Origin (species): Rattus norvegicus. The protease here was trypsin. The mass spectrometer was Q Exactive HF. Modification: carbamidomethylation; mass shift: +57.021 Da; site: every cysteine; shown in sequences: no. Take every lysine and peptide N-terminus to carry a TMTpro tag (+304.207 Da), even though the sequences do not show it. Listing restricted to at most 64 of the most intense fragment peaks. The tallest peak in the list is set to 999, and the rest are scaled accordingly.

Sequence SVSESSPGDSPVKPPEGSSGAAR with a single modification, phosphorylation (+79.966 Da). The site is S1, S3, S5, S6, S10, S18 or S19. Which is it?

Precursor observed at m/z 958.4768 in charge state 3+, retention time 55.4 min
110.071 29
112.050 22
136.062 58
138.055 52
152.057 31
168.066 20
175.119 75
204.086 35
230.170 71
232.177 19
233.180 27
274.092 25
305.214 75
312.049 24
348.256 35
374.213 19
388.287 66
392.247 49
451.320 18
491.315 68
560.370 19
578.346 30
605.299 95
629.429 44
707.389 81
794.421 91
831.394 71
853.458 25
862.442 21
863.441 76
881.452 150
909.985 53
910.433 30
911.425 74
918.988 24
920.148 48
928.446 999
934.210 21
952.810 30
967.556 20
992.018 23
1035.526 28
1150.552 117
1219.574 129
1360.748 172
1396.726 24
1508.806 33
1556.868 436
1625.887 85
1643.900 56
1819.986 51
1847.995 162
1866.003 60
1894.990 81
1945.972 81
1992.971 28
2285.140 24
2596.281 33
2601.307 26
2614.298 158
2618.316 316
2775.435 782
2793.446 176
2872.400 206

S10, not S6, is consistent with b6 at 881.452, b9 at 1150.552 and y17 at 1992.971. A modification at S10 accounts for b5 at 794.421, b6 at 881.452 and b9 at 1150.552, whereas one at S5 does not. Compatible with b5 at 794.421, b6 at 881.452 and b9 at 1150.552: S10. Not compatible: S3. Site assignment: S10 (SVSESSPGDS[Phospho]PVKPPEGSSGAAR).

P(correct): 99%
Identified fragments:
ion	m/z
y1	175.119
y4	374.213
y7	605.299
y9	831.394
y10	928.446
y11	1360.748
y13	1556.868
y14(2+)	862.442
y17	1992.971
b1	392.247
b2	491.315
b3	578.346
b4	707.389
b5	794.421
b6	881.452
b8	1035.526
b9	1150.552
b13	1945.972
y10-18	910.433
y10-17	911.425
y14-98	1625.887
y17-98	1894.990
y21-98	2285.140
b6-18	863.441
b10-98	1219.574
b13-98	1847.995
b22-98	2601.307
a6	853.458
PVK internal	629.429
tag ion	305.214